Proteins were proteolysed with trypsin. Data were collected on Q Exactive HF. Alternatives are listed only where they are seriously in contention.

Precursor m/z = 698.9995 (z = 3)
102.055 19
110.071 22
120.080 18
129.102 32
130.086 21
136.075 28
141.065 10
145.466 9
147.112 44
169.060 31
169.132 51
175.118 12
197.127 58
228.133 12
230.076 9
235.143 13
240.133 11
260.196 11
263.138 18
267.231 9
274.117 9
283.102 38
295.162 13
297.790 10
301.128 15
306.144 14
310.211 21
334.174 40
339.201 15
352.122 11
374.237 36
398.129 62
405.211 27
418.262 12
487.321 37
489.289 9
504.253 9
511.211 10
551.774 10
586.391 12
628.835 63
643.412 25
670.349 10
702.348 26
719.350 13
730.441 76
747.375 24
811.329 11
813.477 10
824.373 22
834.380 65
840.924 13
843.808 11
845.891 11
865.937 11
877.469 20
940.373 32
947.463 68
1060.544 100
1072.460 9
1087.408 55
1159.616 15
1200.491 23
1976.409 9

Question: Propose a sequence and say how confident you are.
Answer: EGNDLYHEM[+15.9949]IM[+15.9949]SGVINLK, probability 99%

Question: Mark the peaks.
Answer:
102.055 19 a1
110.071 22 imm H
120.080 18 ?
129.102 32 y1-18
130.086 21 y1-17
136.075 28 imm Y
141.065 10 ?
145.466 9 ?
147.112 44 y1
169.060 31 b2-18
169.132 51 ?
175.118 12 ?
197.127 58 ?
228.133 12 internal-IN
230.076 9 internal-ND
235.143 13 ?
240.133 11 ?
260.196 11 y2
263.138 18 ?
267.231 9 ?
274.117 9 ?
283.102 38 b3-18
295.162 13 ?
297.790 10 ?
301.128 15 internal-YH
306.144 14 ?
310.211 21 ?
334.174 40 ?
339.201 15 ?
352.122 11 ?
374.237 36 y3
398.129 62 b4-18
405.211 27 ?
418.262 12 ?
487.321 37 y4
489.289 9 ?
504.253 9 ?
511.211 10 b5-18
551.774 10 ?
586.391 12 y5
628.835 63 ?
643.412 25 y6
670.349 10 y12-64(2+)
702.348 26 y12(2+)
719.350 13 ?
730.441 76 y7
747.375 24 ?
811.329 11 b7-18
813.477 10 y8-64
824.373 22 ?
834.380 65 ?
840.924 13 ?
843.808 11 ?
845.891 11 ?
865.937 11 ?
877.469 20 y8
940.373 32 b8-18
947.463 68 ?
1060.544 100 ?
1072.460 9 ?
1087.408 55 b9-18
1159.616 15 ?
1200.491 23 b10-18
1976.409 9 ?

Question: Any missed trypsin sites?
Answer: Missed sites: 0.

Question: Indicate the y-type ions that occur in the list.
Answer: y1, y2, y3, y4, y5, y6, y7, y8 and y12.

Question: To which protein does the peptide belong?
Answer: ATP synthase subunit beta (LOC116305101, A0A6P8IV21, Actinia tenebrosa), residues 270 to 287.